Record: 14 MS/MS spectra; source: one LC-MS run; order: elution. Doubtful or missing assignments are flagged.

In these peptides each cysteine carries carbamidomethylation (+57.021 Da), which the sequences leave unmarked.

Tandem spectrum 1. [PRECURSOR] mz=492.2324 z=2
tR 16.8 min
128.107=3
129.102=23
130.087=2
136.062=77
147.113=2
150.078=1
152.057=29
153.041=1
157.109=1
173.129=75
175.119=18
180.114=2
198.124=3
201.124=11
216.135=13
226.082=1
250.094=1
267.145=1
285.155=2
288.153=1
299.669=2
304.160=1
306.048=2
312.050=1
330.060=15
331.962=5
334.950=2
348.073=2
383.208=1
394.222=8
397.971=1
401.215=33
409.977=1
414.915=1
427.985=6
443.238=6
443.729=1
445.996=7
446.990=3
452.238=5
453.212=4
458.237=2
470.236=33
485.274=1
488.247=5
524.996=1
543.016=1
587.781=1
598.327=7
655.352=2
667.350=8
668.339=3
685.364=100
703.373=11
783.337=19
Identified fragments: 175.119 (y1 +R); 304.160 (y2 +E); 401.215 (y3 +P); 783.337 (y6 +SKS[Phospho]); 201.124 (b2 +TV); 288.153 (b3 +S); 157.109 (y1-H2O); 383.208 (y3-H2O); 470.236 (y4-H3PO4); 598.327 (y5-H3PO4); 299.669 (y5-H3PO4(2+)); 685.364 (y6-H3PO4); 485.274 (b5-H3PO4); 173.129 (a2); 443.238 (precursor-H3PO4(2+)); 198.124 (internal SK-H2O); 216.135 (internal SK)
Candidate sequences:
1) TVSKS[Phospho]PER (confident)
Elemental formula: C37H67N12O17P; Monoisotopic mass: 982.4485 Da; Species: Mus musculus

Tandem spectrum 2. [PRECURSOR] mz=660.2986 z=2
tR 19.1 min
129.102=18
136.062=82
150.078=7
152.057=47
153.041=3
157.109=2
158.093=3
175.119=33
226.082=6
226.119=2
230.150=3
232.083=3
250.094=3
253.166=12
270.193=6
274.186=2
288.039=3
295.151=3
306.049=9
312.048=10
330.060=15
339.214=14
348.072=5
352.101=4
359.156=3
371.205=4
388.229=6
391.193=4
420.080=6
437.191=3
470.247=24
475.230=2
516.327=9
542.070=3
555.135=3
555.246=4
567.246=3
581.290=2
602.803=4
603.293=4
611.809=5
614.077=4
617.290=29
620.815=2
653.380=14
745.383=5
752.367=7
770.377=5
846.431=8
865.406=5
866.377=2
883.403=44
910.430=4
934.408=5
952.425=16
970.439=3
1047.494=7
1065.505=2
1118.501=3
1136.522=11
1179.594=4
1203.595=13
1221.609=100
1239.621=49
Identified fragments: 175.119 (y1 +R); 470.247 (y4 +SAH); 883.403 (y8); 270.193 (b2 +LR); 437.191 (b3 +S[Phospho]); 157.109 (y1-H2O); 158.093 (y1-NH3); 295.151 (y2-NH3); 866.377 (y8-NH3); 952.425 (y9-H3PO4); 253.166 (b2-NH3); 339.214 (b3-H3PO4); 359.156 (b6-H2O(2+)); 752.367 (b7-H3PO4); 910.430 (b9-H3PO4); 1047.494 (b10-H3PO4)
Candidate sequences:
1) LRS[Phospho]PSNDSAHR (confident)
Elemental formula: C49H83N20O21P; Monoisotopic mass: 1318.5779 Da; Species: Mus musculus

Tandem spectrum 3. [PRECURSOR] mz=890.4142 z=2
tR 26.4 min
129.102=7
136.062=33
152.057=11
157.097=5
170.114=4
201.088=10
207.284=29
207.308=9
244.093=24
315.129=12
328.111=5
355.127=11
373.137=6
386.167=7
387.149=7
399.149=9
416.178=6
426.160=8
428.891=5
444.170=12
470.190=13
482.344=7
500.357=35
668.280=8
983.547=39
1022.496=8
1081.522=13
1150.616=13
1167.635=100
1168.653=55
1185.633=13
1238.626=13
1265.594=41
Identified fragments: 500.357 (y4); 1081.522 (y9); 1265.594 (y11 +PS); 201.088 (b2 +AE); 373.137 (b4 +DG); 444.170 (b5 +A); 129.102 (y1-H2O); 482.344 (y4-H2O); 983.547 (y9-H3PO4); 1167.635 (y11-H3PO4); 355.127 (b4-H2O); 426.160 (b5-H2O); 416.178 (a5); 244.093 (internal DGA); 315.129 (internal DGAA)
Candidate sequences:
1) AEDGAAPSPSSET[Phospho]PKKK (tentative)
2) AEDGAAPSPSS[Phospho]ETPKKK (doubtful)
3) AEDGAAPSPS[Phospho]SETPKKK (doubtful)
Same sequence; the site is what is uncertain.
Species: Mus musculus

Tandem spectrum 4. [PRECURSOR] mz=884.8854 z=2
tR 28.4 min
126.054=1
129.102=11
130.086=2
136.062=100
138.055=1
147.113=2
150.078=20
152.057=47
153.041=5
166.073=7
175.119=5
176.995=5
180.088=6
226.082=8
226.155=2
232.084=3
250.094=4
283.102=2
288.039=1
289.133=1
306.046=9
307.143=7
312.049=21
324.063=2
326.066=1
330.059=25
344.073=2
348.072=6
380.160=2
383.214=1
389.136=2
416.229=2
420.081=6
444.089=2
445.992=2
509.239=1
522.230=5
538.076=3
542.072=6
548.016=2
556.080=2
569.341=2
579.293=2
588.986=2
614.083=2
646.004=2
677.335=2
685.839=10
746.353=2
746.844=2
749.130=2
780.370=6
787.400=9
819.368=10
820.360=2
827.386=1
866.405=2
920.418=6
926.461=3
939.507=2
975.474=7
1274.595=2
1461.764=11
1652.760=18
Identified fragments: 147.113 (y1 +K); 307.143 (y2 +C); 522.230 (y4 +SQ); 819.368 (y7 +PAE); 920.418 (y8 +T); 685.839 (y12(2+)); 129.102 (y1-H2O); 130.086 (y1-NH3); 289.133 (y2-H2O); 677.335 (y12-NH3(2+))
Candidate sequences:
1) S[Phospho]GSSPPKQTPAESQCK (tentative)
2) SGSS[Phospho]PPKQTPAESQCK (doubtful)
3) SGS[Phospho]SPPKQTPAESQCK (doubtful)
Same sequence; the site is what is uncertain.
Species: Mus musculus

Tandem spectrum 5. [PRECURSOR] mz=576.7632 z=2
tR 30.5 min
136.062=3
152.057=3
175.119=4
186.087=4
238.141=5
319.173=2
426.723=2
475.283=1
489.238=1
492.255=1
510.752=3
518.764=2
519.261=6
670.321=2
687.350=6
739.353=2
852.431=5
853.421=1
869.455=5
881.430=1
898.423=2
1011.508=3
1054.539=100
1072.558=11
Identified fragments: 175.119 (y1 +R); 319.173 (y3 +GS); 687.350 (y6 +PDR); 186.087 (b2 +AN); 670.321 (y6-NH3); 869.455 (y8-H3PO4); 492.255 (y9-H3PO4(2+))
Candidate sequences:
1) ANLS[Phospho]PDRGSR (fairly confident)
Elemental formula: C42H74N17O19P; Monoisotopic mass: 1151.5085 Da; Species: Mus musculus

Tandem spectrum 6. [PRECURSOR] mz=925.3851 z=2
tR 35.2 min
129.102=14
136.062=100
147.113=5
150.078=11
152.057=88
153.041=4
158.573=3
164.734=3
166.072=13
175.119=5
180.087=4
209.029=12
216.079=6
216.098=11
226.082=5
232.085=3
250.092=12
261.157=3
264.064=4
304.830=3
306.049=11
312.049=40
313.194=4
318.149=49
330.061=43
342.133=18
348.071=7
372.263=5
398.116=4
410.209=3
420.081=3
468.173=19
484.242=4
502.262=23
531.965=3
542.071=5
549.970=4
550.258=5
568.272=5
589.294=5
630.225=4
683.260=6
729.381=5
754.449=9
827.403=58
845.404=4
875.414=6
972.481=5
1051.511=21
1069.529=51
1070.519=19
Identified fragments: 147.113 (y1 +K); 261.157 (y2 +N); 502.262 (y5 +PGS); 589.294 (y6 +S); 875.414 (y9 +SQA); 972.481 (y10 +P); 1069.529 (y11 +P); 216.098 (b2 +SQ); 129.102 (y1-H2O); 1051.511 (y11-H2O); 683.260 (b7-H3PO4)
Candidate sequences:
1) SQGS[Phospho]PEDPPSQASPGSNK (fairly confident)
2) S[Phospho]QGSPEDPPSQASPGSNK (doubtful)
Same sequence; the site is what is uncertain.
Elemental formula: C71H113N22O34P; Monoisotopic mass: 1848.7527 Da; Species: Mus musculus

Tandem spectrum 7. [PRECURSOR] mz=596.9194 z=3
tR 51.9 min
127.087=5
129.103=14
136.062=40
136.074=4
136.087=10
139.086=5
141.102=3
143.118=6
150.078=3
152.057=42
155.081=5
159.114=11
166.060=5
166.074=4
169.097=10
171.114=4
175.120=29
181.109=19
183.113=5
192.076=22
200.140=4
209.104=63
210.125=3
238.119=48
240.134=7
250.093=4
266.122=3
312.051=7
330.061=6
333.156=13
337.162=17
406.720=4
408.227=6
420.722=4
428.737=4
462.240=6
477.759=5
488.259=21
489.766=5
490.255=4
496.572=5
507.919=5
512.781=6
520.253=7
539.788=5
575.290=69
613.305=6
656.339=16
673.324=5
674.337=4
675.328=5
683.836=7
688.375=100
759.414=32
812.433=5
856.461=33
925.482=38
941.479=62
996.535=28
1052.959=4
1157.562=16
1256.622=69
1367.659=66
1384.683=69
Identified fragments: none made
Candidate sequences: none found

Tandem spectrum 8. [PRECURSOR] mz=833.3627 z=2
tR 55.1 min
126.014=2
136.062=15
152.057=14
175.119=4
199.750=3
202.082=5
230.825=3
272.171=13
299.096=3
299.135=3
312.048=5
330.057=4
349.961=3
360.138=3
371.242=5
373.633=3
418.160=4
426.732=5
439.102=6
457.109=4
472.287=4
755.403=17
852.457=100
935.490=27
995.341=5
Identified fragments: 175.119 (y1 +R); 272.171 (y2 +P); 371.242 (y3 +V); 472.287 (y4 +T); 755.403 (y7 +PGE); 852.457 (y8 +P); 426.732 (y8(2+)); 202.082 (b2 +SN); 418.160 (b4 +DT); 935.490 (y9-H3PO4); 299.096 (b3-H2O)
Candidate sequences:
1) SNDTSQT[Phospho]PPGETVPR (fairly confident)
Elemental formula: C64H105N20O30P; Monoisotopic mass: 1664.7043 Da; Species: Mus musculus

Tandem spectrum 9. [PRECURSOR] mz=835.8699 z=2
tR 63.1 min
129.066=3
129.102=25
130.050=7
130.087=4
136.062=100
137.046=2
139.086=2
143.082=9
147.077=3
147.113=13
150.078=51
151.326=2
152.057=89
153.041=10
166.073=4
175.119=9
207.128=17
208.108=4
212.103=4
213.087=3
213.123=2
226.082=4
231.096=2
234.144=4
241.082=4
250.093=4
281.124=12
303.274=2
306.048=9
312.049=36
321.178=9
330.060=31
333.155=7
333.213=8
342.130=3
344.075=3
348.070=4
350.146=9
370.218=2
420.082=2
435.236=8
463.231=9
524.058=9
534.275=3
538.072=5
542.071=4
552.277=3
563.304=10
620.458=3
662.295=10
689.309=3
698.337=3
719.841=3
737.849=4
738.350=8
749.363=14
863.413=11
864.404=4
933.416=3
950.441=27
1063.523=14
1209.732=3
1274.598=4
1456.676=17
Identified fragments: 147.113 (y1 +K); 333.213 (y3 +SV); 563.304 (y5 +TE); 749.363 (y7 +GE); 863.413 (y8 +N); 950.441 (y9 +S); 1063.523 (y10 +L); 143.082 (b2 +AA); 129.102 (y1-H2O); 130.087 (y1-NH3); 933.416 (y9-NH3); 212.103 (b3-H2O)
Candidate sequences:
1) AASS[Phospho]PNLSNGETESVK (leaning)
2) AAS[Phospho]SPNLSNGETESVK (doubtful)
Same sequence; the site is what is uncertain.

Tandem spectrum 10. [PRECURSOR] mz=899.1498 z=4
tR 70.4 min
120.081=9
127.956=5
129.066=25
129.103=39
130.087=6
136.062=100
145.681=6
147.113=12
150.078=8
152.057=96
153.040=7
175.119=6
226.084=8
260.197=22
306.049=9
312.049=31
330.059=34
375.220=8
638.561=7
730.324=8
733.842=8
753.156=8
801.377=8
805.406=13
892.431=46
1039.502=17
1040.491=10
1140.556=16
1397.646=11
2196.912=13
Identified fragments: 147.113 (y1 +K); 260.197 (y2 +I); 375.220 (y3 +D); 805.406 (y8); 892.431 (y9 +S); 1039.502 (y10 +F); 1140.556 (y11 +T); 1397.646 (y13 +EQ); 2196.912 (b21); 129.103 (y1-H2O); 130.087 (y1-NH3); 120.081 (Imm-F)
Candidate sequences:
1) S[Phospho]SSKDSRPSQAAGDNQGDEAKEQTFSGGTSQDIK (doubtful)
2) SSSKDS[Phospho]RPSQAAGDNQGDEAKEQTFSGGTSQDIK (doubtful)
3) SSSKDSRPS[Phospho]QAAGDNQGDEAKEQTFSGGTSQDIK (doubtful)
4) SS[Phospho]SKDSRPSQAAGDNQGDEAKEQTFSGGTSQDIK (doubtful)
Same sequence; the site is what is uncertain.

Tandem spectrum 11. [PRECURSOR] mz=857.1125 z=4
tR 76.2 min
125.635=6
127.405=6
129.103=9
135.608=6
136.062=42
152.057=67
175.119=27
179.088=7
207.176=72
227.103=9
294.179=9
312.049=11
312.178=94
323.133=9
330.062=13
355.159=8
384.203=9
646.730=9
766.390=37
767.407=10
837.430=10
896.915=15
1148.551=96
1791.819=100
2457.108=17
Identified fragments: none made
Candidate sequences: unknown

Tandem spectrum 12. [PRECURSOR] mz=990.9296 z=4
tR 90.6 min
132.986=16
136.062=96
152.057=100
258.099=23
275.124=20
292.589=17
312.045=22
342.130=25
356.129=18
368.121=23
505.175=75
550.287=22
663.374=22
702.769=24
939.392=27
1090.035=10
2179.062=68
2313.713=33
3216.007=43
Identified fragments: 550.287 (y6); 663.374 (y7 +I); 275.124 (b2 +HH); 505.175 (b4 +DD); 342.130 (internal DPE); 368.121 (internal HDD)
Candidate sequences:
1) HHDDPEKEQDNPEDPVNS[Phospho]PYSSRESNVDIAASSSK (doubtful)
2) HHDDPEKEQDNPEDPVNSPYSSRES[Phospho]NVDIAASSSK (doubtful)
3) HHDDPEKEQDNPEDPVNSPY[Phospho]SSRESNVDIAASSSK (doubtful)
4) HHDDPEKEQDNPEDPVNSPYS[Phospho]SRESNVDIAASSSK (doubtful)
Same sequence; the site is what is uncertain.

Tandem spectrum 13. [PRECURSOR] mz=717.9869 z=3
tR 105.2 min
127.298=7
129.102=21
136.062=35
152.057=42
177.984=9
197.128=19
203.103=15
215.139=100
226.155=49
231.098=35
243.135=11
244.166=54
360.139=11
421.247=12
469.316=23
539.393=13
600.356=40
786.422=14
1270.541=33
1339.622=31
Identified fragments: 244.166 (y2 +PK); 469.316 (y4 +PK); 600.356 (y5 +M); 786.422 (y7 +AD); 243.135 (b2 +EI); 129.102 (y1-H2O); 226.155 (y2-H2O); 1339.622 (y12-H3PO4); 215.139 (a2); 203.103 (internal TE-CO); 231.098 (internal TE); 360.139 (internal TEE)
Candidate sequences:
1) EIITEEPS[Phospho]EEEADMPKPK (leaning)
2) EIIT[Phospho]EEPSEEEADMPKPK (doubtful)
Same sequence; the site is what is uncertain.
Species: Mus musculus

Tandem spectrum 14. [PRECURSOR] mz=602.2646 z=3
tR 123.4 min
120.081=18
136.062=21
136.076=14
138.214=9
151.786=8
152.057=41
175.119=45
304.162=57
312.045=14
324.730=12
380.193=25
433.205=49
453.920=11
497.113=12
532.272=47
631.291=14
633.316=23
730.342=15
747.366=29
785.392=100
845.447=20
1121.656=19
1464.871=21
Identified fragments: 175.119 (y1 +R); 304.162 (y2 +E); 433.205 (y3 +E); 532.272 (y4 +V); 633.316 (y5 +T); 747.366 (y6 +N); 730.342 (y6-NH3); 631.291 (b5-H2O); 120.081 (Imm-F)
Candidate sequences:
1) ERDFTS[Phospho]LENTVEER (tentative)
2) ERDFT[Phospho]SLENTVEER (doubtful)
Same sequence; the site is what is uncertain.
Species: Mus musculus

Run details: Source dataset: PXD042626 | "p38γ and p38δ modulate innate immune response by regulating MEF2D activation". Sample species: Mus musculus. Digestion protease: trypsin. The peptides were measured on Q Exactive HF.